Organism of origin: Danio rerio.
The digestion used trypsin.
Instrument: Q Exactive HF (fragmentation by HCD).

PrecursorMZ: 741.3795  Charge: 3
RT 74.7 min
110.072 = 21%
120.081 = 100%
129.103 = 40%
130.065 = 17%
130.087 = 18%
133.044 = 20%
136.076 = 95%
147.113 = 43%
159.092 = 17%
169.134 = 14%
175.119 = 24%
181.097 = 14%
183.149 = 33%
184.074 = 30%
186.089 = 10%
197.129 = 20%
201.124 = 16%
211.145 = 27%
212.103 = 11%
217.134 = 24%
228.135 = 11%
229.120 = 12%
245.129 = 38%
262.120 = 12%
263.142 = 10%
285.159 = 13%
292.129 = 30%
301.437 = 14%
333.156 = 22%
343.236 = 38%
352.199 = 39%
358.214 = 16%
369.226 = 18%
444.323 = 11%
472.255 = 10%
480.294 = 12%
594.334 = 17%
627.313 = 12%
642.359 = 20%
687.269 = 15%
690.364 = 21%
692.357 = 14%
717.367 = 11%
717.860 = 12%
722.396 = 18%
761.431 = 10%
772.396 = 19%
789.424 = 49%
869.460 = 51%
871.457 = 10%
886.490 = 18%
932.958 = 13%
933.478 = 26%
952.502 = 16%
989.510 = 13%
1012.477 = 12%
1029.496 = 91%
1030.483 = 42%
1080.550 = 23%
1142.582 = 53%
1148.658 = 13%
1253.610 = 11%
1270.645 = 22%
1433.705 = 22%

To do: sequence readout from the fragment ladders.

Neutral mass 2221.117 Da (precursor m/z 741.3795, 3+).

y fragments, read from the C-terminus, starting with one water and one proton (19.018):
y1 147.113: +128.095 = K
y3 343.236: +196.123 = a gap that fits P + V (order open)
y4 480.294: +137.058 = H
y5 594.334: +114.040 = N
y6 722.396: +128.062 = Q
y7 869.460: +147.064 = F
y8 1029.496: +160.036 = C(+57.02)
y9 1142.582: +113.086 = L/I
y10 1270.645: +128.063 = Q
y11 1433.705: +163.060 = Y
From the last y ion up to MH+: 788.42 = an unresolved gap

We read the b series from the N-terminus, starting from a proton (1.007):
b2 245.129: +244.122 = a gap that fits F + P, or L/I + M (order open)
b3 358.214: +113.085 = L/I
b(n) 690.364: +332.150 = an unresolved gap
b(n) 789.424: +99.060 = V
b(n) 952.502: +163.078 = Y
b(n) 1080.550: +128.048 = Q

These singly charged ions give only part of the sequence: [gap 244.122]L[gap 332.150]VYQLC(+57.02)FQNH[gap 196.123]K. L stands for leucine or isoleucine, which have the same mass.

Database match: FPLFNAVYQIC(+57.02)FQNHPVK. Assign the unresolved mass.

244.122 = FP (calculated 244.121)
332.150 = FNA (calculated 332.148)
196.123 = PV (calculated 196.121)
The whole peptide comes to 2221.114 Da, against 2221.117 measured.

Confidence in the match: almost certain
Marked peaks: 147.113 is y1; 343.236 is y3; 480.294 is y4; 594.334 is y5; 722.396 is y6; 869.460 is y7; 1029.496 is y8; 1142.582 is y9; 1270.645 is y10; 1433.705 is y11; 717.367 is y11^2; 932.958 is y15^2; 989.510 is y16^2; 692.357 is y17^3; 245.129 is b2; 358.214 is b3; 690.364 is b6; 789.424 is b7; 952.502 is b8; 1080.550 is b9; 129.103 is y1-H2O; 130.087 is y1-NH3; 1012.477 is y8-NH3; 1253.610 is y10-NH3; 627.313 is y10-NH3^2; 772.396 is b7-NH3; 217.134 is a2; 169.134 is internal PV-CO; 183.149 is internal PL-CO; 186.089 is internal NA; 197.129 is internal PV; 211.145 is internal PL; 262.120 is internal FN; 263.142 is internal VY; 285.159 is internal NAV; 292.129 is internal YQ; 333.156 is internal FNA; 472.255 is internal PLFN; 642.359 is internal PLFNAV; 110.072 is Imm-H; 120.081 is Imm-F; 133.044 is Imm-C(cam); 136.076 is Imm-Y